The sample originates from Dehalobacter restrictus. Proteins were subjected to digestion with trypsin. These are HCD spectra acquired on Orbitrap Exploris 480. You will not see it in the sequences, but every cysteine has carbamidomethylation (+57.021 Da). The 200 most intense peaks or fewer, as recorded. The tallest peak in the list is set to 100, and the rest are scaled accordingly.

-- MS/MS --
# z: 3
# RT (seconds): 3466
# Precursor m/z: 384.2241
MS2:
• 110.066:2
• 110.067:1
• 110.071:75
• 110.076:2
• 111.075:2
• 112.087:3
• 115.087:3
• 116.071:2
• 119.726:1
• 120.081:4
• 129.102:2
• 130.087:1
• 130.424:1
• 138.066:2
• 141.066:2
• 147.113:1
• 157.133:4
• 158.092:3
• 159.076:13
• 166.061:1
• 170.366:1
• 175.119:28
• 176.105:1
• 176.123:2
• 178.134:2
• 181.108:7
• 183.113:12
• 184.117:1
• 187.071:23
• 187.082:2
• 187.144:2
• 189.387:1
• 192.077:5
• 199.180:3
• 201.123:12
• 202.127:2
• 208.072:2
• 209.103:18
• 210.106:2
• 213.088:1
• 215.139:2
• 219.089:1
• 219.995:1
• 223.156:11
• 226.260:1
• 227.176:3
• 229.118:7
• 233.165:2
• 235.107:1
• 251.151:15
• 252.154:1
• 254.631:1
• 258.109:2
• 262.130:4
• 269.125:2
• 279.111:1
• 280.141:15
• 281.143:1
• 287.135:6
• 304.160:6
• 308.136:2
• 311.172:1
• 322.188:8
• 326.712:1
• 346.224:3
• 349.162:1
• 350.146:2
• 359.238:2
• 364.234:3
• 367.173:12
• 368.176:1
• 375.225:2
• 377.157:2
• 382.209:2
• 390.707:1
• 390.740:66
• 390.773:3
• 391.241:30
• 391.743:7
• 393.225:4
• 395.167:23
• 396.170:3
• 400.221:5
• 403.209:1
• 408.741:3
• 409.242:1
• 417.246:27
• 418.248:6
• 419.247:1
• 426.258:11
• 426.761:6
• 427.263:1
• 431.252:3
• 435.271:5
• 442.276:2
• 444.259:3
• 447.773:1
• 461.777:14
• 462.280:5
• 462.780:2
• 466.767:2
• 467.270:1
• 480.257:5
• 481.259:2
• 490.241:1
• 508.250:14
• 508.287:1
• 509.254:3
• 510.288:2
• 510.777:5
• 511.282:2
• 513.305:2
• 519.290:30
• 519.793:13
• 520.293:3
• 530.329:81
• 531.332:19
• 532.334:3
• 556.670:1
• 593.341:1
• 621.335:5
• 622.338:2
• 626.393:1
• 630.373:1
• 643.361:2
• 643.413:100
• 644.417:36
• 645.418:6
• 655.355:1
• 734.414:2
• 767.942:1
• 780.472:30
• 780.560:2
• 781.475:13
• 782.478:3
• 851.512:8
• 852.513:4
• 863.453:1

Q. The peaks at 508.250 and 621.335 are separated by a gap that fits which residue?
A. Difference 113.085, in line with leucine or isoleucine (L/I) (residue mass 113.084).

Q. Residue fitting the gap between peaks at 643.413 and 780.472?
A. Peak-to-peak difference 137.059; matches histidine (H), residue mass 137.059.

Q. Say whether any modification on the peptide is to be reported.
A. No modifications to list.

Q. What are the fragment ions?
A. 175.119 y1+, 304.160 y2+, 417.246 y3+, 530.329 y4+, 643.413 y5+, 780.472 y6+, 390.740 y6++, 851.512 y7+, 426.258 y7++, 461.777 y8++, 519.290 y9++, 229.118 b2+, 508.250 b5+, 254.631 b5++, 621.335 b6+, 311.172 b6++, 734.414 b7+, 158.092 y1-NH3+, 287.135 y2-NH3+, 400.221 y3-NH3+, 513.305 y4-NH3+, 626.393 y5-NH3+, 510.288 y9-H2O++, 510.777 y9-NH3++, 490.241 b5-H2O+, 201.123 a2+, 480.257 a5+, 593.341 a6+, 159.076 internal-DA-CO, 181.108 internal-AH-CO, 187.071 internal-DA, 199.180 internal-LI-CO, 209.103 internal-AH, 223.156 internal-HL-CO, 227.176 internal-LI, 251.151 internal-HL, 258.109 internal-DAA, 280.141 internal-AAH, 322.188 internal-AHL, 364.234 internal-HLI, 393.225 internal-AAHL, 395.167 internal-DAAH, 435.271 internal-AHLI, 110.071 imm H, 112.087 imm R-NH3, 111.075 imm H M+1, 176.123 y1+ M+1, 202.127 a2+ M+1, 210.106 internal-AH M+1, 252.154 internal-HL M+1, 281.143 internal-AAH M+1, 391.241 y6++ M+1, 391.743 y6++ M+2, 396.170 internal-DAAH M+1, 418.248 y3+ M+1, 419.247 y3+ M+2, 426.761 y7++ M+1, 427.263 y7++ M+2, 462.280 y8++ M+1, 462.780 y8++ M+2, 481.259 a5+ M+1, 509.254 b5+ M+1, 511.282 y9-NH3++ M+1, 519.793 y9++ M+1, 520.293 y9++ M+2, 531.332 y4+ M+1, 532.334 y4+ M+2, 622.338 b6+ M+1, 644.417 y5+ M+1, 645.418 y5+ M+2, 781.475 y6+ M+1, 782.478 y6+ M+2, 852.513 y7+ M+1

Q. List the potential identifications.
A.
* LDAAHLILER, near certain, 99%

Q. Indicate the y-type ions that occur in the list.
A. y1, y2, y3, y4, y5, y6, y7, y8 and y9.

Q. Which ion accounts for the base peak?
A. That's y5+ at m/z 643.413, in other words the last 5 residues (LILER), charge 1+.

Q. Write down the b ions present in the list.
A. b2, b5, b6 and b7.

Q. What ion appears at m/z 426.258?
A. The identity of the m/z 426.258 peak is y7++: the last 7 residues (AHLILER), charge 2+.